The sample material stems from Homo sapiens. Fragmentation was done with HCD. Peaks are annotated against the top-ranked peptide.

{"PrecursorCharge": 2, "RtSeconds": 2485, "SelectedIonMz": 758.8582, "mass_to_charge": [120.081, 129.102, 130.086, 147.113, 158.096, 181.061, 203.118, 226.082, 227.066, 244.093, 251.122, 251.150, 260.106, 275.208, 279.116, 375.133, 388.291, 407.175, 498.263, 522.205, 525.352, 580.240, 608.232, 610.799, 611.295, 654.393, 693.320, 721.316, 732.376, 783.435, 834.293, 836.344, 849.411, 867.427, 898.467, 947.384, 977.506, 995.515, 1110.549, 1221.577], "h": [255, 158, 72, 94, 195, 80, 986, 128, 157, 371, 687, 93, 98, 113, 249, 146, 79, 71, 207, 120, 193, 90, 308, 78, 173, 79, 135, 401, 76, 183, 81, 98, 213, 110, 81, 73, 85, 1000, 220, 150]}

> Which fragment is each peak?
147.11 -> y1; 275.21 -> y2; 388.29 -> y3; 525.35 -> y4; 654.39 -> y5; 783.44 -> y6; 898.47 -> y7; 995.52 -> y8; 498.26 -> y8++; 1110.55 -> y9; 279.12 -> b2; 407.18 -> b3; 522.21 -> b4; 129.10 -> y1-H2O; 130.09 -> y1-NH3; 977.51 -> y8-H2O; 1221.58 -> y10-NH3; 610.80 -> y10-H2O++; 611.30 -> y10-NH3++; 251.12 -> a2; 244.09 -> QD internal; 251.15 -> HL internal; 260.11 -> MQ internal; 375.13 -> MQD internal; 608.23 -> PDEEH internal; 721.32 -> PDEEHL internal; 120.08 -> imm F

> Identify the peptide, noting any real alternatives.
FMQDPDEEHLKK - 99%

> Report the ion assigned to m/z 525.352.
The signal at m/z 525.352 is annotated y4: the last 4 residues (HLKK), charge 1+.

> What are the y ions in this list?
y1, y2, y3, y4, y5, y6, y7, y8 and y9.

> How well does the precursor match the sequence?
The calculated m/z equals 758.8587; accordingly, the error equals -0.6 ppm.